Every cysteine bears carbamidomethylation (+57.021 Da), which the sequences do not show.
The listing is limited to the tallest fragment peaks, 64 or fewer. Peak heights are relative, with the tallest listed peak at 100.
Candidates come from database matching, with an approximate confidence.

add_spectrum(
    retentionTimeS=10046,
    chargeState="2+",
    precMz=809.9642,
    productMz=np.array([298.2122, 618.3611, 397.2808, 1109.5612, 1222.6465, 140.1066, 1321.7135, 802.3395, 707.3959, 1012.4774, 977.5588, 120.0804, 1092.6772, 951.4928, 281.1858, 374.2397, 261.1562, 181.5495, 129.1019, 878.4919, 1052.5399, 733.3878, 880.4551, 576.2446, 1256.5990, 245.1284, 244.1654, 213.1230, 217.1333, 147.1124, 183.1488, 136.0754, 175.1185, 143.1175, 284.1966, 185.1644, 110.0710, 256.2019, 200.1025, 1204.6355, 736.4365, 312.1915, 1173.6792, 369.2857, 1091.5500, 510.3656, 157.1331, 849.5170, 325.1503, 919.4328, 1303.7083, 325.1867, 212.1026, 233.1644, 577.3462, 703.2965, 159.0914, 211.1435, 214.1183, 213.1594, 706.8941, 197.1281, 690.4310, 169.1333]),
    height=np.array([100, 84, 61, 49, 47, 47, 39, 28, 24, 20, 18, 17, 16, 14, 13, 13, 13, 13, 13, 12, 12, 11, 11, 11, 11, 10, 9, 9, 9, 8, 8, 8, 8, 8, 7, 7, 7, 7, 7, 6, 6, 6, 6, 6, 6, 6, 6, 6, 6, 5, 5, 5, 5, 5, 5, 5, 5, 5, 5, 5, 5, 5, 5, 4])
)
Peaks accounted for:
y1+ +K: 147.1124
y3+ +GG: 261.1562
y4+ +L: 374.2397
y6+ +PF: 618.3611
y7+ +D: 733.3878
y8+ +F: 880.4551
y9+ +A: 951.4928
y10+ +T: 1052.5399
y11+ +G: 1109.5612
y12+ +L: 1222.6465
y13+ +V: 1321.7135
b2+ +LK[Propionyl]: 298.2122
b3+ +V: 397.2808
b4+ +L: 510.3656
y1-H2O+: 129.1019
y11-H2O+: 1091.5500
y12-H2O+: 1204.6355
y13-H2O+: 1303.7083
b2-NH3+: 281.1858
a3+: 369.2857
int(VL-CO): 185.1644
int(VL): 213.1594
int(PF-CO): 217.1333
int(PF): 245.1284
int(K[Propionyl]V-CO): 256.2019
int(K[Propionyl]V): 284.1966
imm(F): 120.0804
Assignment: LK[Propionyl]VLGTAFDPFLGGK
Est. probability: 0.90
Modifications: propionylation on K2 | Theoretical neutral mass: 1617.9130 Da | Precursor mass error: +0.5 ppm | Intensity explained: 61% | Source protein: Heat shock protein 105 kDa (HSPH1, Q92598) | Protein positions: 220-234 | Observed mass: 1617.914 Da

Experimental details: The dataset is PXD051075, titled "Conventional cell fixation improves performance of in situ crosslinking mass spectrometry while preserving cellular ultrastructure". The study's record names Escherichia coli and Homo sapiens. Recorded for this sample: strain: A549; material: cells; treatment: no fixation; dose: 1 mM labeling reagent; time: 30 min labeling; medium: Ham's F-12K with 10% FBS. Enzyme: trypsin. Instrument: Orbitrap Eclipse (fragmentation by HCD).